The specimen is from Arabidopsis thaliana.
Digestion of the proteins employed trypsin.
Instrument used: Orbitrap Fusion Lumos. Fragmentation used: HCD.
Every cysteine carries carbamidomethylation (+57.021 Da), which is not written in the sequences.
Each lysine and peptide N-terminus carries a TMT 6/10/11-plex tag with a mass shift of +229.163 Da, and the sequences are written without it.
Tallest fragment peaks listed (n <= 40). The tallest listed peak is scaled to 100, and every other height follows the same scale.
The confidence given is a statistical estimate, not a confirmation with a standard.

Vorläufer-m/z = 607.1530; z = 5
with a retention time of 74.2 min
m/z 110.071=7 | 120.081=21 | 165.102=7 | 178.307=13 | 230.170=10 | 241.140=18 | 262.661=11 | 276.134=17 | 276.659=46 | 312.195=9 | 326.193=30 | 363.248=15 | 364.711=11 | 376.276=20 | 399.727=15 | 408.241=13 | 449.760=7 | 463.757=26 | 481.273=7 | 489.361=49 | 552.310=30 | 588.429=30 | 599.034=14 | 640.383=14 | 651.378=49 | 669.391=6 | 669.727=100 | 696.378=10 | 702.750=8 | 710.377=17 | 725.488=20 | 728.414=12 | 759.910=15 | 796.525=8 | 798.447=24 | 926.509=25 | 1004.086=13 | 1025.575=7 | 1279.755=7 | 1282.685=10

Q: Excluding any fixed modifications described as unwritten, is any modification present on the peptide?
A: No, nothing to report.

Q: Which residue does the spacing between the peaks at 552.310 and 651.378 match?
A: The spacing comes out at 99.068. That corresponds to valine (V), residue mass 99.068.

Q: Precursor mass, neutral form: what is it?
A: From (m/z − 1.00728) × 5 we get 3030.729 Da.

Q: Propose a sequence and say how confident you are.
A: HNAVFQVPDASKPEGTVAHVLK
Probability correct: 0.99

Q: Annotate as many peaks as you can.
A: y1+ +K 376.276, y2+ +L 489.361, y3+ +V 588.429, y4+ +H 725.488, y4++ 363.248, y5+ +A 796.525, y10+ 1279.755, y10++ 640.383, y13+++ +ASK 599.034, y15++ +PD 1004.086, y15+++ 669.727, y16+++ +V 702.750, b2+ +HN 481.273, b2++ 241.140, b3+ +A 552.310, b3++ 276.659, b4+ +V 651.378, b4++ 326.193, b5+ +F 798.447, b5++ 399.727, b6+ +Q 926.509, b6++ 463.757, b7+ +V 1025.575, internal FQ 276.134, internal PDASK 728.414, imm(H) 110.071, imm(F) 120.081, whole tag 230.170